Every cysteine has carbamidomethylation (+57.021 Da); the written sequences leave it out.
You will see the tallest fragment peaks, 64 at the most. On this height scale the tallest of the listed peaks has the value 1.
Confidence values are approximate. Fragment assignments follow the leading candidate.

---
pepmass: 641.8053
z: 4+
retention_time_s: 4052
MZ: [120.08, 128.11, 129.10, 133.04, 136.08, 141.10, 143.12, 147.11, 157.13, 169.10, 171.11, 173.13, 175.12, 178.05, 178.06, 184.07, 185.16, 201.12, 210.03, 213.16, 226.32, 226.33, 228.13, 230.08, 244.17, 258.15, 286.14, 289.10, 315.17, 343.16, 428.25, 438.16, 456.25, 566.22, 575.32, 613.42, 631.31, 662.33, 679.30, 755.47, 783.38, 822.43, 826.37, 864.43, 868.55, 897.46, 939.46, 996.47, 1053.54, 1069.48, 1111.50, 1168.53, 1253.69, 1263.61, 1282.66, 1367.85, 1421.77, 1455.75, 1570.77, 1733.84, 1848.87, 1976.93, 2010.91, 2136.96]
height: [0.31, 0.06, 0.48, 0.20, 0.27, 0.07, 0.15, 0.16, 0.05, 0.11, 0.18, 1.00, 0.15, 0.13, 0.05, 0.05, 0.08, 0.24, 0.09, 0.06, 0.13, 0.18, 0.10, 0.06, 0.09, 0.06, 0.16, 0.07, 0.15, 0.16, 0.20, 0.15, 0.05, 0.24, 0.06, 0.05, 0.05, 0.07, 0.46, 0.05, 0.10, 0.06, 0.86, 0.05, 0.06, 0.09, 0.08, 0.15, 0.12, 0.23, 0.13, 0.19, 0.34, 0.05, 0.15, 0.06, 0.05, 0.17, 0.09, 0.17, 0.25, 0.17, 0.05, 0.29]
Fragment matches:
m/z 175.12: y1
m/z 822.43: y8
m/z 1253.69: y11
m/z 1455.75: y13
m/z 1570.77: y14
m/z 1733.84: y15
m/z 1848.87: y16
m/z 1976.93: y17
m/z 2136.96: y18
m/z 201.12: b2
m/z 258.15: b3
m/z 315.17: b4
m/z 428.25: b5
m/z 173.13: a2
m/z 228.13: int(GGI)
m/z 120.08: imm(F)
m/z 133.04: imm(C(cam))
m/z 136.08: imm(Y)
Peptide candidates:
- TVGGICQDYDSDKRFPAFGFGAR | secure
Modifications: only the fixed ones; Molecular formula: C113H166N32O35S; Calculated monoisotopic mass: 2563.1914 Da; Intensity explained: 40%; Cleavages seen: 12 of 22; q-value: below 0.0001; Source protein: Copine-6 (Cpne6, A6KH05); Location: 343-365; Organism: Rattus norvegicus; Observed mass: 2563.192 Da

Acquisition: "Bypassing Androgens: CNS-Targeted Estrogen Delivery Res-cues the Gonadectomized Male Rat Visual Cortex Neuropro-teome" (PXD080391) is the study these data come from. The biological material was derived from Rattus norvegicus. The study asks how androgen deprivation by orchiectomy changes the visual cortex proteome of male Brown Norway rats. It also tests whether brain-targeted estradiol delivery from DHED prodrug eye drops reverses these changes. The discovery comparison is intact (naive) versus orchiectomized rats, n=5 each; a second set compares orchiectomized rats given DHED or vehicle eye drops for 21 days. Visual cortex homogenized in 8 M urea, reduced, alkylated, trypsin digested, C18 cleanup; nanoLC on PepMap Neo C18 with Orbitrap Exploris 480, positive mode, DDA (90 min gradient) and DIA (60 min, variable 8 m/z windows). Digestion protease: trypsin. Mass spectrometer: Orbitrap Exploris 480.